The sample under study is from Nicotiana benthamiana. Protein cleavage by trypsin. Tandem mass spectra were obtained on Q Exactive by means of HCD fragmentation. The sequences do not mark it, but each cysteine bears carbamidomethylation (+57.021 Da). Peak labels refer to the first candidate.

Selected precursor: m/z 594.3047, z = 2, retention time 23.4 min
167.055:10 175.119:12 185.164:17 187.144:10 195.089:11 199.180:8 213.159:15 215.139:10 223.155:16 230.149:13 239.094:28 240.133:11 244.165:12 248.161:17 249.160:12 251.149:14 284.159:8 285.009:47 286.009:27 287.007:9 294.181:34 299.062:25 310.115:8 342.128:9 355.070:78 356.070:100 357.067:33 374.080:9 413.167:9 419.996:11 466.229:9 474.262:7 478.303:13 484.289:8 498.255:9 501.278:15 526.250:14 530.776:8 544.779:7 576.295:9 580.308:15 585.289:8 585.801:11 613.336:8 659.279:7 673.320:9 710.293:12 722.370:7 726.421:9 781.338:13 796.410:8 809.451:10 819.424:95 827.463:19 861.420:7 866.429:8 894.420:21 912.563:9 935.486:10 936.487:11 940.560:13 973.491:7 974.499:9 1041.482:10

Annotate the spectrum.
294.181	y2 +FK
478.303	y4 +AL
722.370	y6 +ED
819.424	y7 +P
474.262	y8++ +K
466.229	b4
710.293	b6 +ED
781.338	b7 +A
894.420	b8 +L
1041.482	b9 +F
866.429	a8
585.289	parent-H2O++
342.128	int(PED)
413.167	int(PEDA)
526.250	int(PEDAL)
673.320	int(PEDALF)

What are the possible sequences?
1. (-17.03)-QEKPEDALFK [fairly high, 90%]

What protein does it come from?
TOM1-like protein 2 (LOC104230321, A0A1U7X4J5, Nicotiana sylvestris), residues 332 to 341 (not unique: other genes encoding it, 3).

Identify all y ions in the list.
y2, y4, y6, y7 and y8.

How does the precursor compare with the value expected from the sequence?
theoretical_mz=594.3008; error=+6.6 ppm.